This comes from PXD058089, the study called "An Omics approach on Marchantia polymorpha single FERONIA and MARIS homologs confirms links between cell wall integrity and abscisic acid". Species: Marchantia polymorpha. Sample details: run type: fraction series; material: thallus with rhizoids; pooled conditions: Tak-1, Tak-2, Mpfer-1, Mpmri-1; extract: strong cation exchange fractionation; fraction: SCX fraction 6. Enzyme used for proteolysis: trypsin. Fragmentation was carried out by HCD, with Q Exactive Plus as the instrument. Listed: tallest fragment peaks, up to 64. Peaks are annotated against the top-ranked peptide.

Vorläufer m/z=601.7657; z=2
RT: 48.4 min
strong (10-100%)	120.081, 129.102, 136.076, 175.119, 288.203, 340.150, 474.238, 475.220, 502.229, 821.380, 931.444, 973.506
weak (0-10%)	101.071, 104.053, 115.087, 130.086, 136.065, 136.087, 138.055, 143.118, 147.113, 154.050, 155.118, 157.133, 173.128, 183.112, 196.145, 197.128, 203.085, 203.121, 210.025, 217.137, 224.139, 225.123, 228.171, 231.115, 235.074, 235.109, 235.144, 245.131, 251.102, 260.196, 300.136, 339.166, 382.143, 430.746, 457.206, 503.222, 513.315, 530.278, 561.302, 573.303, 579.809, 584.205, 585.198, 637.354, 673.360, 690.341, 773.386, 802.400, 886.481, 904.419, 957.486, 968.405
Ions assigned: y1 175.119; y2 288.203; y5 561.302; y6 690.341; y7 821.380; y8 968.405; b2 235.109; b3 382.143; y8-CH4SO 904.419; immonium M 104.053; immonium F 120.081
Putative peptide: FSM[Oxidation]MEASDIR [99%]
Modifications: oxidation on M3; Molecular formula: C49H79N13O18S2; Mass error: +5.1 ppm; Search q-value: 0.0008; Protein match: Golgi apparatus protein 1 (MARPO_0133s0036, A0A2R6W7Q9); Taxon: Marchantia polymorpha